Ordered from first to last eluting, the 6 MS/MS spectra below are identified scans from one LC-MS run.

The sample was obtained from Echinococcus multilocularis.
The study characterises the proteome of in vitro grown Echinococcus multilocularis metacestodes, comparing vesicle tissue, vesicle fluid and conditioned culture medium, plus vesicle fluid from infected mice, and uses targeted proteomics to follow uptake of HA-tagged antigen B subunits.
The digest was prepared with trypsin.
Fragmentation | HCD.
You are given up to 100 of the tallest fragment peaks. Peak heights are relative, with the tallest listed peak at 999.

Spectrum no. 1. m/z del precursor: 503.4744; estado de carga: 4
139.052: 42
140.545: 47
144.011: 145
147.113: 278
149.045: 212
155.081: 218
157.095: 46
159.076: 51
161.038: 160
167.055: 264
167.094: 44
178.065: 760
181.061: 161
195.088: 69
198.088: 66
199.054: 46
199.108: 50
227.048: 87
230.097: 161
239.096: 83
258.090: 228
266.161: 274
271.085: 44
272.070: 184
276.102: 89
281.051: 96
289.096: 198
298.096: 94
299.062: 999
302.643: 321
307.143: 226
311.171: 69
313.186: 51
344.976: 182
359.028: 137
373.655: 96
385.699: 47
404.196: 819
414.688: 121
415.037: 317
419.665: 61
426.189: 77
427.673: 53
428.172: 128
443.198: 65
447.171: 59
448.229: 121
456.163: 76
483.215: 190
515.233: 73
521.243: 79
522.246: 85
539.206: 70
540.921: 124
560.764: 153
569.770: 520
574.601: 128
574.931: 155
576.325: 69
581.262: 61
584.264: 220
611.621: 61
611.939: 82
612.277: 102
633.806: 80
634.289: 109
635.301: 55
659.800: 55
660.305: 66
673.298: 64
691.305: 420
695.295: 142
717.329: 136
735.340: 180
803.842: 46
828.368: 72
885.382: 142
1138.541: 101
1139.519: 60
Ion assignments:
  147.11 y1+ +K
  307.14 y2+ +C[+57.0215]
  404.20 y3+ +P
  634.29 y5+ +TE
  691.31 y6+ +G
  828.37 y7+ +H
  414.69 y7++
  885.38 y8+ +G
  443.20 y8++
  521.24 y10++ +GV
  1138.54 y11+ +P
  569.77 y11++
  633.81 y12++ +K
  540.92 y15+++ +GC[+57.0215]H
  574.60 y16+++ +T
  289.10 b2+ +C[+57.0215]Q
  447.17 b4+ +TG
  803.84 b15++
  515.23 y4-H2O+
  673.30 y6-H2O+
  560.76 y11-H2O++
  271.09 b2-H2O+
  272.07 b2-NH3+
  427.67 b7-H2O++
  428.17 b7-NH3++
  311.17 int PGVG
  426.19 int C[+57.0215]HK
  448.23 int PGVGH
  456.16 int TGC[+57.0215]H
  483.22 int GC[+57.0215]HK
  574.93 y16+++ isotope
Rank 1: C[+57.0215]QTGC[+57.0215]HKPGVGHGTEPC[+57.0215]K with an M+1 precursor (firm, 99%)
Formula: C80H128N28O27S3 | Organism: Echinococcus multilocularis

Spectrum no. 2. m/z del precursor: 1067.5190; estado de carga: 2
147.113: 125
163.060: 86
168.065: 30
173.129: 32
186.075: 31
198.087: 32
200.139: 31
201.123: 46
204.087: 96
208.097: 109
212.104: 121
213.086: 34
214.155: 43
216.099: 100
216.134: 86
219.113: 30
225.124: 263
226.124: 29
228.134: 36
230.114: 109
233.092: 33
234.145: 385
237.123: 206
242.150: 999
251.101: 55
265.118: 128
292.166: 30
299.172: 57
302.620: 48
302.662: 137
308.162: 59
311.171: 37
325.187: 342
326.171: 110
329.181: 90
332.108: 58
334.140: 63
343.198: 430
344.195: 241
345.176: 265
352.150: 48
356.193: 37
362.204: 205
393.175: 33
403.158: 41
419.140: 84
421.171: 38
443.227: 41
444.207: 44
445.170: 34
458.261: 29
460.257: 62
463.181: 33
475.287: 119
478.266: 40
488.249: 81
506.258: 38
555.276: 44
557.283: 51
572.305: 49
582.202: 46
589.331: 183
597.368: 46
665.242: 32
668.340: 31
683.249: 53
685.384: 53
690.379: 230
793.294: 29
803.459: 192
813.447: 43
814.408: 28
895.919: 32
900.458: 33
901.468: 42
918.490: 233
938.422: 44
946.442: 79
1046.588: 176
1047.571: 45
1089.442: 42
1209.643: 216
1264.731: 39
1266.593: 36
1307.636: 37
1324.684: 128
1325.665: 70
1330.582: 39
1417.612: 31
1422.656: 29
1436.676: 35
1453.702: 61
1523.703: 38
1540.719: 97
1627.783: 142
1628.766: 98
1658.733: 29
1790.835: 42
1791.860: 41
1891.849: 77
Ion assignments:
  147.11 y1+ +K
  234.15 y2+ +S
  362.20 y3+ +Q
  475.29 y4+ +L
  589.33 y5+ +N
  690.38 y6+ +T
  803.46 y7+ +L
  918.49 y8+ +D
  1046.59 y9+ +K
  1209.64 y10+ +Y
  1324.68 y11+ +D
  1453.70 y12+ +E
  1540.72 y13+ +S
  1627.78 y14+ +S
  814.41 y14++
  1790.84 y15+ +Y
  895.92 y15++
  946.44 y16++ +T
  242.15 b2+ +LQ
  343.20 b3+ +T
  506.26 b4+ +Y
  1330.58 b11+
  1658.73 b14+ +LTN
  216.13 y2-H2O+
  344.20 y3-H2O+
  345.18 y3-NH3+
  458.26 y4-NH3+
  572.31 y5-NH3+
  901.47 y8-NH3+
  1307.64 y11-NH3+
  1436.68 y12-NH3+
  1523.70 y13-NH3+
  225.12 b2-NH3+
  325.19 b3-H2O+
  326.17 b3-NH3+
  488.25 b4-H2O+
  214.16 a2+
  478.27 a4+
  198.09 int TN-H2O
  200.14 int NL-CO
  212.10 int QT-H2O
  216.10 int TN
  228.13 int NL
  230.11 int QT
  233.09 int YS-H2O
  237.12 int TY-CO
  251.10 int YS
  265.12 int TY
  292.17 int YK
  311.17 int LTN-H2O
  329.18 int LTN
  332.11 int SED
  334.14 int TYS-H2O
  352.15 int TYS
  356.19 int NLQ
  393.18 int QTY
  419.14 int SSED
  443.23 int NLQS
  444.21 int DLTN
Rank 1: LQTYSSEDYKDLTNLQSK with an M+1 precursor (firm, 99%)
Formula: C92H145N23O35 | Organism: Echinococcus multilocularis

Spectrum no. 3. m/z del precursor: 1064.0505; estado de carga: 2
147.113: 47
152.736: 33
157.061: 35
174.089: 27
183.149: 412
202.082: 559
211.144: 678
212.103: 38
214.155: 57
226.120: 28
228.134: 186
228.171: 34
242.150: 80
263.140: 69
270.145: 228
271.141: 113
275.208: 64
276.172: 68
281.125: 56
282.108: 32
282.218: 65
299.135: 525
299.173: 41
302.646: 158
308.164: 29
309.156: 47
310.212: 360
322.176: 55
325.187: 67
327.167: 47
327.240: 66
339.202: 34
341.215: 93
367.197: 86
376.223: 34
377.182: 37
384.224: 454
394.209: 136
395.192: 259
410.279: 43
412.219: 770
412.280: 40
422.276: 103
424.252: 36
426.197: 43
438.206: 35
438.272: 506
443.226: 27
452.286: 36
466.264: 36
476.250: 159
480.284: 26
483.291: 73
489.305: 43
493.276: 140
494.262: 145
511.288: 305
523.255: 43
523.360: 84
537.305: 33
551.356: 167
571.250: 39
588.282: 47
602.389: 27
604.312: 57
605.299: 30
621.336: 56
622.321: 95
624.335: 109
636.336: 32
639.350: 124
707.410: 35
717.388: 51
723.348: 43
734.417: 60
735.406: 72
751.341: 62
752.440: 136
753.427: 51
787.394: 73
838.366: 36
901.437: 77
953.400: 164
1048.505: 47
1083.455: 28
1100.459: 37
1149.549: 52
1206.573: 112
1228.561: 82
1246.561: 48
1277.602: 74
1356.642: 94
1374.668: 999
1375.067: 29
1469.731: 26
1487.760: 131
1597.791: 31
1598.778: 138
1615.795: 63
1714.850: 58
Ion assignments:
  147.11 y1+ +K
  275.21 y2+ +K
  422.28 y3+ +F
  537.31 y4+ +D
  624.34 y5+ +S
  787.39 y6+ +Y
  901.44 y7+ +N
  1048.51 y8+ +F
  1149.55 y9+ +T
  1206.57 y10+ +G
  1277.60 y11+ +A
  1374.67 y12+ +P
  1487.76 y13+ +L
  1615.80 y14+ +Q
  1714.85 y15+ +V
  202.08 b2+ +SN
  299.14 b3+ +P
  412.22 b4+ +L
  511.29 b5+ +V
  639.35 b6+ +Q
  752.44 b7+ +L
  1356.64 y12-H2O+
  1469.73 y13-H2O+
  1597.79 y14-H2O+
  1598.78 y14-NH3+
  281.13 b3-H2O+
  282.11 b3-NH3+
  394.21 b4-H2O+
  395.19 b4-NH3+
  493.28 b5-H2O+
  494.26 b5-NH3+
  621.34 b6-H2O+
  622.32 b6-NH3+
  734.42 b7-H2O+
  735.41 b7-NH3+
  174.09 a2+
  271.14 a3+
  384.22 a4+
  483.29 a5+
  183.15 int PL-CO
  211.14 int PL
  212.10 int NP
  214.16 int QL-CO
  226.12 int PAG
  228.13 int VQ
  242.15 int QL
  276.17 int FK
  310.21 int PLV
  325.19 int NPL
  327.17 int PAGT
  339.20 int QLP
  377.18 int AGTF
  424.25 int NPLV
  438.27 int PLVQ
  551.36 int PLVQL
Rank 1: SNPLVQLPAGTFNYSDFKK with an M+1 precursor (firm, 99%)
Formula: C98H148N24O29 | Organism: Echinococcus multilocularis

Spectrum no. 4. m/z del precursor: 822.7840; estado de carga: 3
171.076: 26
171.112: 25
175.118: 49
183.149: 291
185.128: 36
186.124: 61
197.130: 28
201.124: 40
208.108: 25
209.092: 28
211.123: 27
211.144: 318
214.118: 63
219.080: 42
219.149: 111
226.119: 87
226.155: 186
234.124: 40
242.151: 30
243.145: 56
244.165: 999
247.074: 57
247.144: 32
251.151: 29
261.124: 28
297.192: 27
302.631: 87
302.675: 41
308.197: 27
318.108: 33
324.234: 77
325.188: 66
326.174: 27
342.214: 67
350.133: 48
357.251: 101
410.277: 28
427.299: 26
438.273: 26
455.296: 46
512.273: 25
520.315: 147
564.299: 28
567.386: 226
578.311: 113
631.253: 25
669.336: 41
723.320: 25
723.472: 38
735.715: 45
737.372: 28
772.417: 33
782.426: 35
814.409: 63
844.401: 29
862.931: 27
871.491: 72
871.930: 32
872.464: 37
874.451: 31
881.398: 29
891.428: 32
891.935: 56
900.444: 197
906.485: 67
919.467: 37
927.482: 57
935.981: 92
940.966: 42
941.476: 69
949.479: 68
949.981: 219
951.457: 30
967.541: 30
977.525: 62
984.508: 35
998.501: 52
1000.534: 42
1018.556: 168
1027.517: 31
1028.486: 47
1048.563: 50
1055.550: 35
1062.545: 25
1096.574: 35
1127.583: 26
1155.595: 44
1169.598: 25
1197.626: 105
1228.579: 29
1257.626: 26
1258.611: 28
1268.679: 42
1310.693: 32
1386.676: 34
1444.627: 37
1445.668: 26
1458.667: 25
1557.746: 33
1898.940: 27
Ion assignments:
  244.17 y2+ +PK
  357.25 y3+ +I
  567.39 y5+ +PI
  723.47 y7+ +GV
  967.54 y9+ +ED
  1096.57 y10+ +E
  1197.63 y11+ +T
  1062.55 y19++
  243.15 b2+ +KN
  342.21 b3+ +V
  455.30 b4+ +I
  772.42 b7+ +SET
  871.49 b8+ +V
  1018.56 b9+ +F
  1155.60 b10+ +H
  578.31 b10++
  1268.68 b11+ +I
  814.41 b14++ +TEE
  871.93 b15++ +D
  900.44 b16++ +G
  1898.94 b17+ +V
  949.98 b17++
  998.50 b18++ +P
  226.16 y2-H2O+
  226.12 b2-NH3+
  325.19 b3-NH3+
  438.27 b4-NH3+
  219.15 b4-H2O++
  1000.53 b9-H2O+
  862.93 b15-H2O++
  891.43 b16-H2O++
  891.94 b16-NH3++
  940.97 b17-H2O++
  941.48 b17-NH3++
  427.30 a4+
  183.15 int PI-CO
  186.12 int NV-CO
  197.13 int VP
  201.12 int IS
  211.14 int PI
  214.12 int NV
  247.14 int VF
  251.15 int HI
Rank 1: KNVISETVFHITEEDGVPIIPK with an M+1 precursor (firm, 99%)
Formula: C112H181N27O35 | Organism: Echinococcus multilocularis

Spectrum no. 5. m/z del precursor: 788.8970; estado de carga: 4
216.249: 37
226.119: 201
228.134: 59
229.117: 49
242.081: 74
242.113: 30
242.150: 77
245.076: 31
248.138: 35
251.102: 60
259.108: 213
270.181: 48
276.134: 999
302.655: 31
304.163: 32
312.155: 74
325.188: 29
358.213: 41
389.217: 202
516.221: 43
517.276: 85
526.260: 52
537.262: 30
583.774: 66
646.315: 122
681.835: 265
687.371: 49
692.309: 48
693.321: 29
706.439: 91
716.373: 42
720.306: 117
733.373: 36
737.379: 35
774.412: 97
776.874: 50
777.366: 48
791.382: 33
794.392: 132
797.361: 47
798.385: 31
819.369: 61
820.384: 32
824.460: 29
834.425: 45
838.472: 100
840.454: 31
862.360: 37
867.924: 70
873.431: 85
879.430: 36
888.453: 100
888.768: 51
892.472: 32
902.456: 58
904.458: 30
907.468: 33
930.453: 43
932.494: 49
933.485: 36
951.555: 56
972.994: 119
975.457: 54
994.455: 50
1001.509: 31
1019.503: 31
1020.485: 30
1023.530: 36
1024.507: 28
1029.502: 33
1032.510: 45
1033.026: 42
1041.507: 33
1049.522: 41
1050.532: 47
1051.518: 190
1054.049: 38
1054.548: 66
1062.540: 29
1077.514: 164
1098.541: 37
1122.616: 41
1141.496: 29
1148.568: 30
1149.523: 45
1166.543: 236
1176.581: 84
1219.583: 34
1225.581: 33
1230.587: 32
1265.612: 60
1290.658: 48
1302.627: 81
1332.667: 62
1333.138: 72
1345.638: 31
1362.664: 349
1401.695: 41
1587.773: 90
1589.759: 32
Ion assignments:
  304.16 y2+ +ER
  517.28 y4+ +NV
  646.32 y5+ +E
  774.41 y6+ +K
  888.45 y7+ +N
  1051.52 y8+ +Y
  526.26 y8++
  1166.54 y9+ +D
  583.77 y9++
  1265.61 y10+ +V
  1362.66 y11+ +P
  681.84 y11++
  1587.77 y13+ +PQ
  794.39 y13++
  867.92 y14++ +F
  972.99 y16++ +PL
  1230.59 y21++
  888.77 y23+++ +GF
  276.13 b2+ +FQ
  389.22 b3+ +I
  1149.52 y9-NH3+
  1345.64 y11-NH3+
  1032.51 y17-H2O++
  259.11 b2-NH3+
  248.14 a2+
  226.12 int PQ
  229.12 int VE
  242.15 int QI
  270.18 int IVG
  312.16 int PVD
  325.19 int QPV
  358.21 int PLF
Rank 1: FQIVGFGSSFHPLFPQPVDYNKENVER with an M+1 precursor (firm, 99%)
Formula: C147H211N37O41 | Organism: Echinococcus multilocularis

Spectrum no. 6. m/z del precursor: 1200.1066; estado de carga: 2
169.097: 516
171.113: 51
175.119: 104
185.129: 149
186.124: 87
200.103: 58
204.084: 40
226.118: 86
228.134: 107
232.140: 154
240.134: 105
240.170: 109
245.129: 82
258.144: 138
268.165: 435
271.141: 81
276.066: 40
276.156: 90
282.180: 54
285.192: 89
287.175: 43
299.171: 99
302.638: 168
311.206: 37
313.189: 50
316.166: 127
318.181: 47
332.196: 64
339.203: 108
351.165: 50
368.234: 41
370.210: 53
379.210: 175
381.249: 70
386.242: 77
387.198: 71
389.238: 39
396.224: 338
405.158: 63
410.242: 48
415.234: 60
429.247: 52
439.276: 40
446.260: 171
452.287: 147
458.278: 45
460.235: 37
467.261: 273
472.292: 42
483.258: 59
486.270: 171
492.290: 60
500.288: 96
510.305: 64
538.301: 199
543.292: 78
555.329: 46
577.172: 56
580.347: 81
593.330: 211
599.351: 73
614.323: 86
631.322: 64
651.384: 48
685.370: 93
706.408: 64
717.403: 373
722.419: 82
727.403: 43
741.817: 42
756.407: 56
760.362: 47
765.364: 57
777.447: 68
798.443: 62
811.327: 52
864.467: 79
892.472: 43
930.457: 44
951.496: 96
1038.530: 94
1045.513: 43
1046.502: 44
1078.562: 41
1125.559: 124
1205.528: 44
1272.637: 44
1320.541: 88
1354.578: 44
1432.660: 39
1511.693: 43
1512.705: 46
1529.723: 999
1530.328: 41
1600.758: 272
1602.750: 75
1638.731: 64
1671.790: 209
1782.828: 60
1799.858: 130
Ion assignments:
  175.12 y1+ +R
  232.14 y2+ +G
  379.21 y3+ +F
  492.29 y4+ +I
  717.40 y6+ +PQ
  864.47 y7+ +F
  951.50 y8+ +S
  1038.53 y9+ +S
  1125.56 y10+ +S
  1272.64 y11+ +F
  1432.66 y12+ +C[+57.0215]
  1529.72 y13+ +P
  765.36 y13++
  1600.76 y14+ +A
  1671.79 y15+ +A
  1799.86 y16+ +Q
  185.13 b2+ +IA
  332.20 b3+ +F
  429.25 b4+ +P
  500.29 b5+ +A
  599.35 b6+ +V
  727.40 b7+ +Q
  798.44 b8+ +A
  1511.69 y13-H2O+
  1512.71 y13-NH3+
  1782.83 y16-NH3+
  472.29 a5+
  240.13 int AAP
  268.17 int PAV
  271.14 int QAA
  299.17 int AVQ
  316.17 int AFP
  318.18 int IFG
  339.20 int PQI
  370.21 int AVQA
  387.20 int AFPA
  396.22 int PAVQ
  405.16 int PC[+57.0215]F
  415.23 int FPAV
  467.26 int PAVQA
  486.27 int FPQI
  538.30 int PAVQAA
  543.29 int PQIFG
Rank 1: IAFPAVQAAPC[+57.0215]FSSSFPQIFGR with an M+1 precursor (firm, 99%)
Formula: C112H164N28O29S | Organism: Echinococcus multilocularis